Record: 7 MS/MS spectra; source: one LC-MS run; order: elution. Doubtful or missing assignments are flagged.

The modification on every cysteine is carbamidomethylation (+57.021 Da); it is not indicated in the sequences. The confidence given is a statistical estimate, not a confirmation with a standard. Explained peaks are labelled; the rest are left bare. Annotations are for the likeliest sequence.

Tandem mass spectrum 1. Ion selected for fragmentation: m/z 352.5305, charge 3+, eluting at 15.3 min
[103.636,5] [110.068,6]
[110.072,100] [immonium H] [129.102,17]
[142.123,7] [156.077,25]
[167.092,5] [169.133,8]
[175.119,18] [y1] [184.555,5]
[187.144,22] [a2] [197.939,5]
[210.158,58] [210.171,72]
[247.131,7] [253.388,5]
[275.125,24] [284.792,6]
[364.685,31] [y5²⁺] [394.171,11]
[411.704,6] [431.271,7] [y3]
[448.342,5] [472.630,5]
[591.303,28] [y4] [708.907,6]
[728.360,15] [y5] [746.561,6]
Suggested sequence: LTLHCQKR (fairly confident, 85%); or none of these (doubtful, 15%)

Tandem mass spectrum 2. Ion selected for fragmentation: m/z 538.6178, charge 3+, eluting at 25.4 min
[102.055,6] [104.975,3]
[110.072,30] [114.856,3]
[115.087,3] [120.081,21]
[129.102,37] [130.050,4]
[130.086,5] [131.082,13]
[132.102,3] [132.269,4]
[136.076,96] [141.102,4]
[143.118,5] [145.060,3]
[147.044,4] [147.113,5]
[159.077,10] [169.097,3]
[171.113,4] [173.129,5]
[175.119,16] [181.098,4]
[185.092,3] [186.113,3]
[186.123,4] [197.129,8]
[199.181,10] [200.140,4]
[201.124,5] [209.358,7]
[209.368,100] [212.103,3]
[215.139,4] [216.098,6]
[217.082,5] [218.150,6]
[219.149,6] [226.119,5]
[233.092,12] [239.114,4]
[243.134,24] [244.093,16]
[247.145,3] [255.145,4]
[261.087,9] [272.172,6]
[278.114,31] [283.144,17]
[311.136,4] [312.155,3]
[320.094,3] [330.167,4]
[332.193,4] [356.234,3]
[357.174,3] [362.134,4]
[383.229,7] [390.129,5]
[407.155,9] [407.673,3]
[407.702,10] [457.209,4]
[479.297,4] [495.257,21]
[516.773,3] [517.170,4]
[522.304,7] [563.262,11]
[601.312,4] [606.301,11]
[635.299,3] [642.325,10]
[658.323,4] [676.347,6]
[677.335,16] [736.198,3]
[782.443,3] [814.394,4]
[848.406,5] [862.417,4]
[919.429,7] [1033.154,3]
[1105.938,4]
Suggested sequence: no peptide assigned

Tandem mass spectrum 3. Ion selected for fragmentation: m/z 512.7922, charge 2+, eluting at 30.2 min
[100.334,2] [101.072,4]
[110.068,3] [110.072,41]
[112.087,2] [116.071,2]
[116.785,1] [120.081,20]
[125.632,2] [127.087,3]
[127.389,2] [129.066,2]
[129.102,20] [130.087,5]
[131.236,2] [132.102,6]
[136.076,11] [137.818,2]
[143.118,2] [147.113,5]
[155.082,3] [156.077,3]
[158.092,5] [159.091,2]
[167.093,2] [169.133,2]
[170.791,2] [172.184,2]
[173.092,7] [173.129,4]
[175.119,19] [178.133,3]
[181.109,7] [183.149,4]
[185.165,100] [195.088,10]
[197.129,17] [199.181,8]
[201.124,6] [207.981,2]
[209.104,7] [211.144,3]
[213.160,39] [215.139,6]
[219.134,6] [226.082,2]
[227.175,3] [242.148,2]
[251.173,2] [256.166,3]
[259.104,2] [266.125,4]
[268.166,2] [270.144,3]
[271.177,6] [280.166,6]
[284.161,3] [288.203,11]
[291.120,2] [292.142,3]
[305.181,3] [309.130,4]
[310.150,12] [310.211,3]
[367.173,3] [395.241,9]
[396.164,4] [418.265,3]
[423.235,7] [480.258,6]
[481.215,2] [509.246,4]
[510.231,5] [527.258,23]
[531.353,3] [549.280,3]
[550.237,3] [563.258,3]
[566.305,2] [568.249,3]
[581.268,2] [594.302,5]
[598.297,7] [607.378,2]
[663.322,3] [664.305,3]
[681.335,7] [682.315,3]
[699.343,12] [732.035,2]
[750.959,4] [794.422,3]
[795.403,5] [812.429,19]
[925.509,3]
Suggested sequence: unassigned

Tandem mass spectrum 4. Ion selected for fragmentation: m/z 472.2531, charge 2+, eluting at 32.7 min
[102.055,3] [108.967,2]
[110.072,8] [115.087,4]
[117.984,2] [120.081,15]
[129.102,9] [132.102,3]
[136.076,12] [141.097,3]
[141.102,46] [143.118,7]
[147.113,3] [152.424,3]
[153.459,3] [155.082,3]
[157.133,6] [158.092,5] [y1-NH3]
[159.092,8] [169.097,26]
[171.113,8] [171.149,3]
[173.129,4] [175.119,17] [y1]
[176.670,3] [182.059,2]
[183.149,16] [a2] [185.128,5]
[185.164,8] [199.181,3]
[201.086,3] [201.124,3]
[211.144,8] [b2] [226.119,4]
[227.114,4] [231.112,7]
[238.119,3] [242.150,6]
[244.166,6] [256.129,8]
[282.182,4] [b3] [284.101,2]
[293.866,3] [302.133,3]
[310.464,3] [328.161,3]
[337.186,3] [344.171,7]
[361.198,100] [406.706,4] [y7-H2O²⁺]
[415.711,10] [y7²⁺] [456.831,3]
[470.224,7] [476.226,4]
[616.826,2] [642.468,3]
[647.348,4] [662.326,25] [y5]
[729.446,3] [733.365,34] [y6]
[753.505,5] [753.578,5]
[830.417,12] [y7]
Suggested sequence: LPADVCLR (tentative, 40%); or none of these (tentative, 60%)

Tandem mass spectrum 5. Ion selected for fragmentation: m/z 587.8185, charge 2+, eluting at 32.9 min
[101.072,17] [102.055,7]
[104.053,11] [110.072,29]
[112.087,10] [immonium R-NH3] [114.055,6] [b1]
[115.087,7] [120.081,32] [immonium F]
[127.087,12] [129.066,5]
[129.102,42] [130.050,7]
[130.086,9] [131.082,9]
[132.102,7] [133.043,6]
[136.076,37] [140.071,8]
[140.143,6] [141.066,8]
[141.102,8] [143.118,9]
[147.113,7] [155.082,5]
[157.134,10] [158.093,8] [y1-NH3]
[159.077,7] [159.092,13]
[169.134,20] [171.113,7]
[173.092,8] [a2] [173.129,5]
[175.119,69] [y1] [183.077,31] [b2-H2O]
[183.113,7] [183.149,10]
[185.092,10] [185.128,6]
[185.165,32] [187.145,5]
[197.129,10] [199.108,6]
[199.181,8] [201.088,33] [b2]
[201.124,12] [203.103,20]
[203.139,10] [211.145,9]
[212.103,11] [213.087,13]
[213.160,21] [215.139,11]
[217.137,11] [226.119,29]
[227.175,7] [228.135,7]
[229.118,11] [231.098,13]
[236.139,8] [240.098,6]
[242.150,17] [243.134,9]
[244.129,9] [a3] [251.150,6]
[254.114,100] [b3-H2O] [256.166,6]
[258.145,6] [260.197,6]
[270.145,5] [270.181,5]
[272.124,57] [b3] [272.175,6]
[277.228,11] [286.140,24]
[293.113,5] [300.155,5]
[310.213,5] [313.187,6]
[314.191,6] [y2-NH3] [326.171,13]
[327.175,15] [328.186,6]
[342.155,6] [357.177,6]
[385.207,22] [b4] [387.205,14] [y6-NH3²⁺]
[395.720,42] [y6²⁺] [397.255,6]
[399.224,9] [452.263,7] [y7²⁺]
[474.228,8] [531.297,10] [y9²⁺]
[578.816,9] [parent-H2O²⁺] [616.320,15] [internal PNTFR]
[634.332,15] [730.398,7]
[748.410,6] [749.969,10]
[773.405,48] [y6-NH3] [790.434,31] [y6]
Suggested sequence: (+42.01)-ASALPNTFRR (doubtful, 35%); or none of these (leaning, 65%)

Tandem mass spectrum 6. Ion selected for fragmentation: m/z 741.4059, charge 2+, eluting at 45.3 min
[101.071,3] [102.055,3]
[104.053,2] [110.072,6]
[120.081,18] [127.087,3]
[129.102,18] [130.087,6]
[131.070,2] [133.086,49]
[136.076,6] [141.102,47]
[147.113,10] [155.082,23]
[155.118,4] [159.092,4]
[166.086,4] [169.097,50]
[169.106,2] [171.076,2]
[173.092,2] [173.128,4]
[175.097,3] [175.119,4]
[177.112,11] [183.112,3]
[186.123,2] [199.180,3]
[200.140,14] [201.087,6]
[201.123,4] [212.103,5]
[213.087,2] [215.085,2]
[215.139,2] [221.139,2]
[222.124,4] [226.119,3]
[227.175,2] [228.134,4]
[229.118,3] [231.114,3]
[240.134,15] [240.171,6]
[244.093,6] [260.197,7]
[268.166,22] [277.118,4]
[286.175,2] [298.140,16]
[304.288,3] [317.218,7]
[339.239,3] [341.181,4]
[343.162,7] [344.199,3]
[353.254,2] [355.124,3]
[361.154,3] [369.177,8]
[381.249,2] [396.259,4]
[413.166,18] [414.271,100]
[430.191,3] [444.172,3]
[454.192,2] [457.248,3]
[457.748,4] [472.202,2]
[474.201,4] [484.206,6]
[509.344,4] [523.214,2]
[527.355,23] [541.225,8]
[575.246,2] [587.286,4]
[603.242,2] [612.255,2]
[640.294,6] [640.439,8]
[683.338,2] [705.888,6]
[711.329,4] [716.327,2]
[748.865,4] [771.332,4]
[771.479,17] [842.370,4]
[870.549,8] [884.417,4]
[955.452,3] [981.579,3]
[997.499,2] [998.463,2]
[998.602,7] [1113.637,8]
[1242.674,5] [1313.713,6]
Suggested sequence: unassigned

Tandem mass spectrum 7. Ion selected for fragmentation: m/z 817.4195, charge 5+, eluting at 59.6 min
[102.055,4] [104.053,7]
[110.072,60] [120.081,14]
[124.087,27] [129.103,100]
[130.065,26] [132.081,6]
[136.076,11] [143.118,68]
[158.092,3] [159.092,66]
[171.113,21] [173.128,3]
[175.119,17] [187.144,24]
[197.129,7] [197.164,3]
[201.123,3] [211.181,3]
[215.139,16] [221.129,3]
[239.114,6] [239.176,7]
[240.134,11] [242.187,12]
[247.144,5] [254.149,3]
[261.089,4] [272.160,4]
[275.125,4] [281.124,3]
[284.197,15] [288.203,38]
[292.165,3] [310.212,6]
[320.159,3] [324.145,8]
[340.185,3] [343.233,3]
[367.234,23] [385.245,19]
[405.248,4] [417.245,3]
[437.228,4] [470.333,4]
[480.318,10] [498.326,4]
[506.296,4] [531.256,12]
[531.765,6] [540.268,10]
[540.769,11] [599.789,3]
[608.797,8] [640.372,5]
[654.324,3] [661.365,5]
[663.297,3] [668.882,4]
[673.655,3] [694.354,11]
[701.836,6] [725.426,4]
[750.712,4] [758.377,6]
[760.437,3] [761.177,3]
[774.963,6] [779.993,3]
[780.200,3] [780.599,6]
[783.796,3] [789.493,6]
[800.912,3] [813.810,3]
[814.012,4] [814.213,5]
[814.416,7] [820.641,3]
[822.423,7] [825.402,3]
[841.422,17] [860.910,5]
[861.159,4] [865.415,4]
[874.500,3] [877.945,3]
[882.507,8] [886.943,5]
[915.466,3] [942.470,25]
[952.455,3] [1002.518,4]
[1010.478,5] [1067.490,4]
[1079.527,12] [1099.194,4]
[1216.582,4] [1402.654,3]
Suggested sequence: unassigned

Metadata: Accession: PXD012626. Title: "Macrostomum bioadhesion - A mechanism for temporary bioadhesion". Source organism: Macrostomum lignano. The proteins had been digested by trypsin. Data were collected with HCD fragmentation on Q Exactive.